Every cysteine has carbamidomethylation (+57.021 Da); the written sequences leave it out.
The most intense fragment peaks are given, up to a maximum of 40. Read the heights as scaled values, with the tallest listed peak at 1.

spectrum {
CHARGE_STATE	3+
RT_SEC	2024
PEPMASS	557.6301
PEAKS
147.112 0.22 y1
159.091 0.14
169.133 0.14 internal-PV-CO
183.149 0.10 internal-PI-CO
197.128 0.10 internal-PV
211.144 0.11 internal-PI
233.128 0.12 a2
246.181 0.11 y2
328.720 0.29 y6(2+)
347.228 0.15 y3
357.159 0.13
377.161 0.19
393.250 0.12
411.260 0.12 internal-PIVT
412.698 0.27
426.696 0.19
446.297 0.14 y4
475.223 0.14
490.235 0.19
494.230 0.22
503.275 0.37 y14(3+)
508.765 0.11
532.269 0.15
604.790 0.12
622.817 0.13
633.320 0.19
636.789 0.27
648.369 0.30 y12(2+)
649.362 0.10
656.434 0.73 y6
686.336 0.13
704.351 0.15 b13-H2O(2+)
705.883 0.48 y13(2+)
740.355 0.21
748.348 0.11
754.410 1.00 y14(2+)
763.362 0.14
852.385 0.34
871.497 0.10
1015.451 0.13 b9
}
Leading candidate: YPDDRDGPVPIVTVK (prob. 99%)
Modified residues: none | Elemental formula: C75H119N19O24 | Theoretical neutral mass: 1669.8675 Da | Observed mass: 1669.868 Da | Order not shown by the fragments: D4-V9, P10-I11
Probably co-isolated: IRFYCWDTAGQEK (3+), giving 532.269 -> y5; 633.320 -> y6; 740.355 -> b5; 748.348 -> y7

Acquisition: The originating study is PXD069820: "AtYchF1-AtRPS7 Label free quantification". Organism(s): Arabidopsis thaliana. Total protein from 11-day-old whole seedlings, chloroform-methanol precipitation, urea lysis, DTT/iodoacetamide, overnight tryptic digestion, C18 desalting; label-free LC-MS/MS on an Orbitrap Fusion Lumos. Sample details: material: whole seedlings; time: 11 days old. The proteins had been digested by trypsin. Recorded with HCD fragmentation (instrument: Orbitrap Fusion Lumos).